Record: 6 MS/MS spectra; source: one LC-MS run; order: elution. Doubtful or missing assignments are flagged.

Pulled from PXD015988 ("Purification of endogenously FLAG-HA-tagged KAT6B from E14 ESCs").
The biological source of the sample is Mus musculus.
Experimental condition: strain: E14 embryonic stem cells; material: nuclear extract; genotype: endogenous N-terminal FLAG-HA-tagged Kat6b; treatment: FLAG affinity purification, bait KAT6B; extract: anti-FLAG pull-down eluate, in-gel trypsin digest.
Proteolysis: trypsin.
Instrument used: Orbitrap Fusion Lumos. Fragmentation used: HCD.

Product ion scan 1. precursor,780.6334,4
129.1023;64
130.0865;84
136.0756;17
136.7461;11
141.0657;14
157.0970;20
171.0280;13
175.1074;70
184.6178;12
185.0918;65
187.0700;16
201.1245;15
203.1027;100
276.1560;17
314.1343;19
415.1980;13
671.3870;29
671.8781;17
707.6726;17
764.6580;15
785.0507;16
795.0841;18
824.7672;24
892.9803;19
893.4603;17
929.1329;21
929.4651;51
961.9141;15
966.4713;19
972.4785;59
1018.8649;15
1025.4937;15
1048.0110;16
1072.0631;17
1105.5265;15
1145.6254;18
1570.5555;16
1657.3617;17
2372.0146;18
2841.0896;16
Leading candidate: TTEGEESLEVEKGGEAEPVTTEKPLVTEK as its M+3 isotope
Confidence: very likely, 90%
Bonds covered: 7 of 28
Fragment annotation:
| m/z | ion |
|---|---|
| 129.1023 | y1-H2O |
| 130.0865 | y1-NH3 |
| 175.1074 | a2 |
| 185.0918 | b2-H2O |
| 187.0700 | internal EG |
| 201.1245 | internal SL |
| 203.1027 | b2 |
| 276.1560 | y2 |
| 314.1343 | b3-H2O |
| 671.3870 | y12++ |
| 795.0841 | y22+++ |
| 892.9803 | y17++ |
| 929.1329 | y26+++ |
| 929.4651 | y26+++ isotope |
| 1145.6254 | y10 |

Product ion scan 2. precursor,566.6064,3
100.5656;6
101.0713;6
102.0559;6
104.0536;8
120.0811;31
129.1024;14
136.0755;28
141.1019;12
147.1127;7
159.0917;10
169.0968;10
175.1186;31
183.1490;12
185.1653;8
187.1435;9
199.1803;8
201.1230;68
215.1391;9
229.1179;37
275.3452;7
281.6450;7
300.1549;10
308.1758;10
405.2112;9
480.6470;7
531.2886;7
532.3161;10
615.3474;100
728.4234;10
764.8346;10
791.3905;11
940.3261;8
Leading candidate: DLAYC[Carbamidomethyl]MSQLPLTER as its M+1 isotope
Confidence: near certain, 99%
Bonds covered: 7 of 13
Fragment annotation:
| m/z | ion |
|---|---|
| 101.0713 | Imm-Q |
| 102.0559 | Imm-E |
| 104.0536 | Imm-M |
| 136.0755 | Imm-Y |
| 175.1186 | y1 |
| 187.1435 | internal LT-CO |
| 201.1230 | a2 |
| 215.1391 | internal LT |
| 229.1179 | b2 |
| 300.1549 | b3 |
| 308.1758 | y5++ |
| 405.2112 | y3 |
| 615.3474 | y5 |
| 728.4234 | y6 |
| 791.3905 | y13++ |

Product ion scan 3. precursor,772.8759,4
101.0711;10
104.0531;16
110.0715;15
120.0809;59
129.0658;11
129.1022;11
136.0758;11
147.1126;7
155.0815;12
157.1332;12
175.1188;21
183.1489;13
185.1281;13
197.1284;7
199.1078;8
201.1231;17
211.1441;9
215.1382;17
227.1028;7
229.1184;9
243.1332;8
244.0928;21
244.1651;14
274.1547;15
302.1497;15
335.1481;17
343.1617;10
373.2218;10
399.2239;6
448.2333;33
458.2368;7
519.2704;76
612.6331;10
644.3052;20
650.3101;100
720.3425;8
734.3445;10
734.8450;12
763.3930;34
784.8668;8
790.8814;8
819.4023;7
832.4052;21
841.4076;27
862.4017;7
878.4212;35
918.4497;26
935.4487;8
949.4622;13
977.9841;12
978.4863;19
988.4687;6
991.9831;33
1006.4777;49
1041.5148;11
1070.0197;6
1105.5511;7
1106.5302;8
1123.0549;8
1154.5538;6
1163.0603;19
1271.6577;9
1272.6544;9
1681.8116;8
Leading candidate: LPETFNFC[Carbamidomethyl]HLAHLTPGFVGADLMALC[Carbamidomethyl]R as its M+1 isotope
Confidence: near certain, 99%
Bonds covered: 15 of 26
Fragment annotation:
| m/z | ion |
|---|---|
| 101.0711 | internal GA-CO |
| 104.0531 | Imm-M |
| 110.0715 | Imm-H |
| 120.0809 | Imm-F |
| 129.0658 | internal GA |
| 155.0815 | internal PG |
| 157.1332 | internal LA-CO |
| 175.1188 | y1 |
| 183.1489 | a2 |
| 185.1281 | internal LA |
| 197.1284 | internal LT-H2O |
| 199.1078 | internal TP |
| 201.1231 | internal DL-CO |
| 211.1441 | b2 |
| 215.1382 | internal LT |
| 227.1028 | internal PE |
| 229.1184 | internal DL |
| 244.0928 | internal GAD |
| 302.1497 | internal PGF |
| 335.1481 | y2 |
| 343.1617 | internal VGAD |
| 448.2333 | y3 |
| 458.2368 | internal PGFVG |
| 519.2704 | y4 |
| 612.6331 | b16+++ |
| 650.3101 | y5 |
| 734.3445 | b12++ |
| 734.8450 | b12++ isotope |
| 763.3930 | y6 |
| 790.8814 | b13++ |
| 832.4052 | b14-H2O++ |
| 841.4076 | b14++ |
| 878.4212 | y7 |
| 918.4497 | b16++ |
| 949.4622 | y8 |
| 988.4687 | y9-H2O |
| 991.9831 | b17++ |
| 1006.4777 | y9 |
| 1041.5148 | b18++ |
| 1070.0197 | b19++ |
| 1105.5511 | y10 |
| 1154.5538 | b21-NH3++ |
| 1163.0603 | b21++ |
| 1681.8116 | b14 |

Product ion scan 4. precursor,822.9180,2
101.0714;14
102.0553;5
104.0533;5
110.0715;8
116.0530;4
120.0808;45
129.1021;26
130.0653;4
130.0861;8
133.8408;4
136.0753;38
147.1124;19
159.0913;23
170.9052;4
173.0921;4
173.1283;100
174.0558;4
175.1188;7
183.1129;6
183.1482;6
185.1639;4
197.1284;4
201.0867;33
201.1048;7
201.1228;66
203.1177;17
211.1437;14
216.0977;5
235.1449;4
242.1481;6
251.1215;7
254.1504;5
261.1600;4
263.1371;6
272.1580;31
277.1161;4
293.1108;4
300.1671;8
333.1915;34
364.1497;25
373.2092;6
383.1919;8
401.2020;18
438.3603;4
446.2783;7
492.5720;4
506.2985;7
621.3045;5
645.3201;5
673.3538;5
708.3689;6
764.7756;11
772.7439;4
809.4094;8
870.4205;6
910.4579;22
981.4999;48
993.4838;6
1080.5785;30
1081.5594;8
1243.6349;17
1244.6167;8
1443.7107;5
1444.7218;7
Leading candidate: SIAEYVATTFDIWK as its M+1 isotope
Confidence: near certain, 99%
Bonds covered: 11 of 13
Fragment annotation:
| m/z | ion |
|---|---|
| 102.0553 | Imm-E |
| 120.0808 | Imm-F |
| 129.1021 | y1-H2O |
| 130.0861 | y1-NH3 |
| 136.0753 | Imm-Y |
| 147.1124 | y1 |
| 159.0913 | Imm-W |
| 173.0921 | internal AT |
| 173.1283 | a2 |
| 183.1129 | b2-H2O |
| 201.0867 | internal AE |
| 201.1228 | b2 |
| 235.1449 | internal YV-CO |
| 254.1504 | b3-H2O |
| 263.1371 | internal YV |
| 272.1580 | b3 |
| 293.1108 | internal EY |
| 300.1671 | internal IW |
| 333.1915 | y2 |
| 364.1497 | internal AEY |
| 373.2092 | a4 |
| 383.1919 | b4-H2O |
| 401.2020 | b4 |
| 446.2783 | y3 |
| 645.3201 | b6-H2O |
| 708.3689 | y5 |
| 809.4094 | y6 |
| 910.4579 | y7 |
| 981.4999 | y8 |
| 1080.5785 | y9 |
| 1243.6349 | y10 |
| 1443.7107 | y12 |
| 1444.7218 | y12 isotope |

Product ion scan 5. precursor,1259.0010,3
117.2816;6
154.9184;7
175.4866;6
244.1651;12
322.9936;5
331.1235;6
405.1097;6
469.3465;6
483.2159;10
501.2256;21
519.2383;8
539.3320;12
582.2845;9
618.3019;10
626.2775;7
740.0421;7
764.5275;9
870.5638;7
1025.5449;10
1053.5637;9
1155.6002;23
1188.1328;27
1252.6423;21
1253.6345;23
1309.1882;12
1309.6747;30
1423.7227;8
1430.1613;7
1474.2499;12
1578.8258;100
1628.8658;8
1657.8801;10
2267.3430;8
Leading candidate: SSSSLGVPLTEVIEPLDFEDVLLSRPPEVEPGPLR as its M+1 isotope
Confidence: toss-up, 60%
Fragment annotation:
| m/z | ion |
|---|---|
| 331.1235 | b4-H2O |
| 501.2256 | b6-H2O |
| 519.2383 | b6 |
| 539.3320 | y5 |
| 618.3019 | b7 |
| 1025.5449 | y18++ |
| 1188.1328 | y21++ |
| 1252.6423 | y22++ |
| 1309.1882 | y23++ |
| 1578.8258 | y28++ |
| 1657.8801 | b31-H2O++ |

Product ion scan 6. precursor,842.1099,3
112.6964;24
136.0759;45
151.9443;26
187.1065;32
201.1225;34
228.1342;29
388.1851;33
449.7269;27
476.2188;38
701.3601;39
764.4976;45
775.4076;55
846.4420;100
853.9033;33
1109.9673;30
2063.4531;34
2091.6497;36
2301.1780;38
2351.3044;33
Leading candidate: VSSLFGILSPTSDLM[Oxidation]LASVLWDR as its M+1 isotope
Confidence: toss-up, 60%
Fragment annotation:
| m/z | ion |
|---|---|
| 187.1065 | b2 |
| 476.2188 | y3 |
| 775.4076 | y6 |
| 846.4420 | y7 |